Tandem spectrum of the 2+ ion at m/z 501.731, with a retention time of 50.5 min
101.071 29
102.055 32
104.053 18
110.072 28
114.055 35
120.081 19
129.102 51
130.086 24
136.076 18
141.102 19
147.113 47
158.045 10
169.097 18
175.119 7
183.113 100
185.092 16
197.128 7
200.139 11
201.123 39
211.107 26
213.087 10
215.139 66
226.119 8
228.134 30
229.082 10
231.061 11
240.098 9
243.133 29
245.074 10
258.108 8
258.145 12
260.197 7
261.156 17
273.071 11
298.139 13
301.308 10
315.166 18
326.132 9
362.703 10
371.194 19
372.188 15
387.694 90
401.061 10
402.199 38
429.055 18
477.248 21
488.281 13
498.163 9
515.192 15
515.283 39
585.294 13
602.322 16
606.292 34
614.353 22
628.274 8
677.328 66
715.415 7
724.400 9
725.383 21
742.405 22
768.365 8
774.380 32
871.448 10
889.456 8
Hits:
  (ac)-ADPAECNIK | 0.99
PTMs: acetylation on the N-terminus
Monoisotopic mass: 1001.4488 Da
Cleavages seen: 7 of 8
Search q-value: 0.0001
Protein: Kinesin-1 heavy chain (Kif5b, Q61768)
Protein positions: 2-10
Taxon: Mus musculus
Precursor neutral mass: 1001.447 Da
Residues the ladder does not order: C6-N7
Peaks accounted for: 387.694 is y(7)²⁺; 677.328 is y(6); 129.102 is y(1)-H2O; 147.113 is y(1); 114.055 is b(1); 606.292 is y(5); 774.380 is y(7); 102.055 is imm E; 130.086 is y(1)-NH3; 477.248 is y(4); 515.192 is int(PAECN); 298.139 is a(3); 229.082 is b(2); 326.132 is b(3); 628.274 is int(PAECNI); 260.197 is y(2)

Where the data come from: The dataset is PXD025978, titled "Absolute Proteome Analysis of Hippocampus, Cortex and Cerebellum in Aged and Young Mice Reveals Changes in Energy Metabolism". The sample is from Mus musculus. Protein digestion was performed with trypsin. Spectra were acquired by HCD fragmentation; the instrument was Q Exactive HF.